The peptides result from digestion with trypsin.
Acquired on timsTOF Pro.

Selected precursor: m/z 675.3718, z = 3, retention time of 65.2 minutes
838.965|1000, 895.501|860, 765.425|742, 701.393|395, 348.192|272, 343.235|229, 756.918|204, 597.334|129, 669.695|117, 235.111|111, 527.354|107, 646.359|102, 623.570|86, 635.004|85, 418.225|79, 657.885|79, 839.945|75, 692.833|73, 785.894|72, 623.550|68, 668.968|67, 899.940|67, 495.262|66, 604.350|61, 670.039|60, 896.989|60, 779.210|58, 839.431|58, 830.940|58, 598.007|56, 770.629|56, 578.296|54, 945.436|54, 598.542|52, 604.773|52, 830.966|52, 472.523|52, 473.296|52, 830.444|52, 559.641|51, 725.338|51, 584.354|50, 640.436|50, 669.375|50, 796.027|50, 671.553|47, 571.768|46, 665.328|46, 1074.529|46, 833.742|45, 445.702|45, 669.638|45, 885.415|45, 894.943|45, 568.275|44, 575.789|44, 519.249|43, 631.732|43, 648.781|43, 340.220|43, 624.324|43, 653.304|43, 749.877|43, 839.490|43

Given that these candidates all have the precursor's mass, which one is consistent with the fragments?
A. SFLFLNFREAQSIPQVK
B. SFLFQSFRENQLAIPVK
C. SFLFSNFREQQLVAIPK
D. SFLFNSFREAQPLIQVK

B - SFLFQSFRENQLAIPVK.

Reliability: 99%
Annotation: y(14)++ = 838.965, y(15)++ = 895.501, y(13)++ = 765.425, y(12)++ = 701.393, b(3)+ = 348.192, y(3)+ = 343.235, y(13)-NH3++ = 756.918, y(15)+++ = 597.334, precursor-NH3+++ = 669.695, b(2)+ = 235.111, y(5)+ = 527.354, y(16)+++ = 646.359, y(11)++ = 657.885, b(11)++ = 692.833, b(4)+ = 495.262, y(14)-NH3++ M+1 = 830.940, y(14)-NH3++ = 830.444, y(14)+++ = 559.641, y(10)++ = 584.354, y(6)+ = 640.436, precursor-H2O+++ = 669.375